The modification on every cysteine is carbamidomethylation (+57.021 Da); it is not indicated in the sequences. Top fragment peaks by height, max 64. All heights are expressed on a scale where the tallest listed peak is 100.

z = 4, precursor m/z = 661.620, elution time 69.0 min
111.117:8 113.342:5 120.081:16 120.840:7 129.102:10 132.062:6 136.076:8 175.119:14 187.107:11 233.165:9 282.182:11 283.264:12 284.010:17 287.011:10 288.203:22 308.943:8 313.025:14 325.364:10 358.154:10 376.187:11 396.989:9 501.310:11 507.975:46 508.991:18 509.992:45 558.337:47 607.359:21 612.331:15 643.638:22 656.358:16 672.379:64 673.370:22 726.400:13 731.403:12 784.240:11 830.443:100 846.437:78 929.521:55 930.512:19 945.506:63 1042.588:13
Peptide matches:
  KNEVFLDVIESVNLLVSANGNVLR selected as M+1: fairly high
Calculated monoisotopic mass: 2641.4439 Da
Cleavages seen: 10 of 23
Measured neutral mass: 2642.451 Da (M+1 peak)
Fragment ions: 175.119 [y1 +R] | 288.203 [y2 +L] | 501.310 [y4 +NV] | 558.337 [y5 +G] | 672.379 [y6 +N] | 830.443 [y8 +SA] | 929.521 [y9 +V] | 731.403 [b6] | 846.437 [b7 +D] | 945.506 [b8 +V] | 187.107 [int SV] | 376.187 [int EVF] | 120.081 [imm F]

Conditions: The material is from Homo sapiens. The protein sample was treated with trypsin for digestion. Fragmented using HCD.